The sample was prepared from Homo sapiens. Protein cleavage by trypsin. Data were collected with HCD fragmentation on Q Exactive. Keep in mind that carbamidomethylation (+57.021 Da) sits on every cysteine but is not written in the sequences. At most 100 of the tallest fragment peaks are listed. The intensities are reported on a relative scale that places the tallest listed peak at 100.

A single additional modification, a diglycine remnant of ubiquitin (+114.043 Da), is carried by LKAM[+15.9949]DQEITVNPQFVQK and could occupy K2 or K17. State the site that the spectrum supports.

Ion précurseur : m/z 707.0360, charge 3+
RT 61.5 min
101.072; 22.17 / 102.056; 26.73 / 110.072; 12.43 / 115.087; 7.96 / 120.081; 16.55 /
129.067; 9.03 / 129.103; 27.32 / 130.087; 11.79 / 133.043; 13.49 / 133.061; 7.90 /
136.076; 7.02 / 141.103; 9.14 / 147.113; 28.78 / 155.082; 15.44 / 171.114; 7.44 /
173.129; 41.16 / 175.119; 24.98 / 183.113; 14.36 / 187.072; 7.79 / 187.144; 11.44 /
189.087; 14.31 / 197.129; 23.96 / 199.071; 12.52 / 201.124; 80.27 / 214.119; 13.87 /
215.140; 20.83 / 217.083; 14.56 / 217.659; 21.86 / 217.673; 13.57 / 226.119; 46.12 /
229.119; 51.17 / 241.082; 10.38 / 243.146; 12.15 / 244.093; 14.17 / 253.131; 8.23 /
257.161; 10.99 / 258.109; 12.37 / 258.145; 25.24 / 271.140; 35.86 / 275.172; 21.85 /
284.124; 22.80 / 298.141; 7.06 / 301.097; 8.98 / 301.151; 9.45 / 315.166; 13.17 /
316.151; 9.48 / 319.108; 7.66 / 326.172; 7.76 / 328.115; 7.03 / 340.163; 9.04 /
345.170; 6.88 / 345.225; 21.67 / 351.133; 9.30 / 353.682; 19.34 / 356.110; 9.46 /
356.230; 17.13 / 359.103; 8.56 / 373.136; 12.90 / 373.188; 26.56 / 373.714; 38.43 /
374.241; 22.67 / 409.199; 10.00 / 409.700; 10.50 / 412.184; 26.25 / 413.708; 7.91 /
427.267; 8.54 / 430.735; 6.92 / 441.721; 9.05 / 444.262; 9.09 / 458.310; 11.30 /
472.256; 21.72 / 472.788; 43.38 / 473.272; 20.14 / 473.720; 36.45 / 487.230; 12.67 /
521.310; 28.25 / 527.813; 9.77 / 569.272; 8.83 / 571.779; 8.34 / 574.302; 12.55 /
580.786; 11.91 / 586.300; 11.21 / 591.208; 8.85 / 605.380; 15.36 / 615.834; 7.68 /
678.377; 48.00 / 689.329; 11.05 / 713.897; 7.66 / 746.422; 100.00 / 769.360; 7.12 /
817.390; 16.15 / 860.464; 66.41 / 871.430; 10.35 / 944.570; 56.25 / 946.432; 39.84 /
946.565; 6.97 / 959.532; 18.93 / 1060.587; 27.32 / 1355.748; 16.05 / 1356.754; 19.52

Assigned site K2: LK[+114.0429]AM[+15.9949]DQEITVNPQFVQK. y6(2+) at 373.714, y6 at 746.422 and b7 at 946.432 will fit K2 but will not fit K17.

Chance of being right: 99%
Annotated peaks: 147.113: y1, 275.172: y2, 374.241: y3, 521.310: y4, 746.422: y6, 373.714: y6(2+), 860.464: y7, 430.735: y7(2+), 959.532: y8, 1060.587: y9, 356.230: b2, 427.267: b3, 574.302: b4, 689.329: b5, 345.170: b5(2+), 817.390: b6, 409.199: b6(2+), 946.432: b7, 473.720: b7(2+), 580.786: b9(2+), 129.103: y1-H2O, 130.087: y1-NH3, 257.161: y2-H2O, 258.145: y2-NH3, 571.779: b9-H2O(2+), 315.166: internal TVN, 340.163: internal NPQ, 373.136: internal DQE, 373.188: internal PQF, 472.256: internal PQFV, 487.230: internal NPQF, 101.072: Imm-Q, 102.056: Imm-E, 120.081: Imm-F, 409.700: b6(2+) isotope